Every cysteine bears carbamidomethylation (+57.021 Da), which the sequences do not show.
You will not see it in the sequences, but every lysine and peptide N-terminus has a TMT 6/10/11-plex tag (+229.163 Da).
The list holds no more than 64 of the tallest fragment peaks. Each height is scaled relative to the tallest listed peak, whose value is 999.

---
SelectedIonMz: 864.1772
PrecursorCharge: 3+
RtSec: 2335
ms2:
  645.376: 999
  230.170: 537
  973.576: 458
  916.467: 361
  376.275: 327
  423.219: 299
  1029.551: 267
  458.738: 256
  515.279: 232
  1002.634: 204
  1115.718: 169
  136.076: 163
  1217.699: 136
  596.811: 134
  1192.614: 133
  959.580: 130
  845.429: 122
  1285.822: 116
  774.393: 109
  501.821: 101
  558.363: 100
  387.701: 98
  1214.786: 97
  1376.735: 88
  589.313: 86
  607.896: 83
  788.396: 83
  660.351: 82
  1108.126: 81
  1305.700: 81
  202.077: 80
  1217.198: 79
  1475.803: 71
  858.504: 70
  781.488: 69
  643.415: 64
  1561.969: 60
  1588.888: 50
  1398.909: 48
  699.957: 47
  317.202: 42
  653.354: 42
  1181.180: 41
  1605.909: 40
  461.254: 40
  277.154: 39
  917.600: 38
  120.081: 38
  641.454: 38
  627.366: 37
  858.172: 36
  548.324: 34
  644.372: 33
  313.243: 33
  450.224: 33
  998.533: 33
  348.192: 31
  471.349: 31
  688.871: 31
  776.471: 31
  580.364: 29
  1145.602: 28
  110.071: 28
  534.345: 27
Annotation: 376.275 y1 +K | 548.324 y3 +GD | 645.376 y4 +P | 1002.634 y5 +K | 501.821 y5 2+ | 1115.718 y6 +L | 558.363 y6 2+ | 1214.786 y7 +V | 607.896 y7 2+ | 1285.822 y8 +A | 643.415 y8 2+ | 1398.909 y9 +L | 699.957 y9 2+ | 1561.969 y10 +Y | 781.488 y10 2+ | 317.202 b1 +S | 461.254 b3 +GS | 589.313 b4 +Q | 660.351 b5 +A | 774.393 b6 +N | 845.429 b7 +A | 916.467 b8 +A | 1029.551 b9 +I | 1192.614 b10 +Y | 1305.700 b11 +L | 1376.735 b12 +A | 1475.803 b13 +V | 1588.888 b14 +L | 973.576 b15 2+ +K | 1108.126 b18 2+ +PGD | 627.366 y4-H2O | 858.172 p-H2O 3+ | 858.504 p-NH3 3+ | 277.154 IY internal | 348.192 AIY internal | 471.349 LK internal | 641.454 AVLK internal | 136.076 Y immonium | 230.170 whole tag
Top candidate: SGSQANAAIYLAVLKPGDK (secure, 99%)
PTMs: only the fixed ones
Formula: C108[13C]12H199N26[15N]3O33
Monoisotopic mass: 2589.5099 Da
Precursor mass error: -0.0 ppm
Bonds covered: 16 of 18
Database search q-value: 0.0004
Protein match: Serine hydroxymethyltransferase (glyA, A0AAD0YTT6)
Protein positions: 86-104
Observed mass: 2589.510 Da
Residues whose order the peaks leave open: G2-S3, G17-D18

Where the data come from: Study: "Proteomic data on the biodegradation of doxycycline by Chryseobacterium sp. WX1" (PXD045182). Source organism: Chryseobacterium sp. P567. Sample details: strain: WX1; material: cells; time: 24 h; medium: doxycycline degradation medium. Proteolysis: trypsin. The mass spectrometer used was Orbitrap Exploris 480, with HCD as the fragmentation method.